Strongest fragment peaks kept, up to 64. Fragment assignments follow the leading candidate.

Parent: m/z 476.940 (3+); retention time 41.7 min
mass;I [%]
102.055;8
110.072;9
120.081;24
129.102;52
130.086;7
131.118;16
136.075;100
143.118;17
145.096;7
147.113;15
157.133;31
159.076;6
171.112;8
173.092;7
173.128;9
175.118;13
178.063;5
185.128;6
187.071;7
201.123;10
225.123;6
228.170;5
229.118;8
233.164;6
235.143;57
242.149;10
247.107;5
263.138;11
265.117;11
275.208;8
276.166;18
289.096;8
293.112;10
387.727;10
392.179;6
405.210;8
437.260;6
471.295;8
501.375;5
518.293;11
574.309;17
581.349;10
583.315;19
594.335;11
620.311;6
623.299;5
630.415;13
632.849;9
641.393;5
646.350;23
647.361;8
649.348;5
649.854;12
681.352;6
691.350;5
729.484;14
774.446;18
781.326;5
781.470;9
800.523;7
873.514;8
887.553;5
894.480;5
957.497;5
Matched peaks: {"y1": 147.11, "y2": 275.21, "y4": 501.38, "y5": 630.42, "y6": 729.48, "y7": 800.52, "y8": 887.55, "y11++": 594.34, "b2": 242.15, "y1-H2O": 129.10, "y1-NH3": 130.09, "y12-NH3++": 649.85, "b2-NH3": 225.12, "b12-H2O++": 632.85, "immonium E": 102.06}
Top hit: LQGENSAVELLKK
P(correct): 99%
PTMs: none
Intensity explained: 23%
Backbone bonds with an ion: 8 of 12
Protein: La protein homolog (100121050, A0A7M7IYU5)
Residues: 330-342
Taxon: Nasonia vitripennis
Precursor neutral mass: 1427.798 Da
Residues whose order the peaks leave open: L1-Q2, G3-N5

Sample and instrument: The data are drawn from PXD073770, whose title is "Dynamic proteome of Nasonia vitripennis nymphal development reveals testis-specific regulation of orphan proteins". Biological source: Nasonia vitripennis. Digestion enzyme: trypsin. Source instrument: Q Exactive HF.